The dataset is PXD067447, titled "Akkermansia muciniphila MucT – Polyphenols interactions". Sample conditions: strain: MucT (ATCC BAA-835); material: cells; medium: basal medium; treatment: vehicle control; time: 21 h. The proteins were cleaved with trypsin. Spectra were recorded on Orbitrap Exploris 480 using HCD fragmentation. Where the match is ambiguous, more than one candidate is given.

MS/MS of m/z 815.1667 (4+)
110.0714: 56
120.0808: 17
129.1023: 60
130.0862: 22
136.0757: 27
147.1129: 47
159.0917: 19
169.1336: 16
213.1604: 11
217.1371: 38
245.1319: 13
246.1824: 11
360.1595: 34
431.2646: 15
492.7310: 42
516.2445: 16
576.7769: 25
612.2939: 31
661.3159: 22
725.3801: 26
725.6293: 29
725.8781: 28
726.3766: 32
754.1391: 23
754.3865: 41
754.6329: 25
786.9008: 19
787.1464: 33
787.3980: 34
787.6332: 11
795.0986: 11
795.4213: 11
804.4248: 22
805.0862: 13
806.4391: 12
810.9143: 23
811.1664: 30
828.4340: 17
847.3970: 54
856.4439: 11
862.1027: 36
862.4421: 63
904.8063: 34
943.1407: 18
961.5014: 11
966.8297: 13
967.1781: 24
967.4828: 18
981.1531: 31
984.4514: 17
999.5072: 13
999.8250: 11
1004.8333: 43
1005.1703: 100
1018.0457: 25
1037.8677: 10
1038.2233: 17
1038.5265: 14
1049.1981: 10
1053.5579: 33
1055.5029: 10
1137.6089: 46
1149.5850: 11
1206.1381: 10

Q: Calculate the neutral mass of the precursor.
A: (m/z − 1.00728) × 4 = 3256.638 Da.

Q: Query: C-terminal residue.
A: K, lysine.

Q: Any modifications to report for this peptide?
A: No, none.

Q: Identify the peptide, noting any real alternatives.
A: IMDWKTGKTIYERLGLEAPAHWDDNAVK
Probability correct: 0.99

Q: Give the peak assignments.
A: 147.1129 = y1 | 246.1824 = y2 | 431.2646 = y4 | 661.3159 = y6 | 847.3970 = y7 | 984.4514 = y8 | 492.7310 = y8^2 | 1055.5029 = y9 | 576.7769 = y10^2 | 612.2939 = y11^2 | 1149.5850 = y20^2 | 828.4340 = y22^3 | 862.1027 = y23^3 | 966.8297 = y25^3 | 725.3801 = y25^4 | 1005.1703 = y26^3 | 754.1391 = y26^4 | 786.9008 = y27^4 | 245.1319 = b2 | 360.1595 = b3 | 1018.0457 = b17^2 | 1053.5579 = b18^2 | 1137.6089 = b20^2 | 1206.1381 = b21^2 | 804.4248 = b21^3 | 904.8063 = b23^3 | 943.1407 = b24^3 | 981.1531 = b25^3 | 1004.8333 = b26^3 | 1037.8677 = b27^3 | 129.1023 = y1-H2O | 130.0862 = y1-NH3 | 217.1371 = a2 | 810.9143 = parent-NH3^4 | 110.0714 = immonium H | 136.0757 = immonium Y | 159.0917 = immonium W | 725.6293 = y25^4 M+1 | 725.8781 = y25^4 M+2 | 754.3865 = y26^4 M+1 | 754.6329 = y26^4 M+2 | 787.1464 = y27^4 M+1 | 787.3980 = y27^4 M+2 | 811.1664 = parent-NH3^4 M+1 | 862.4421 = y23^3 M+1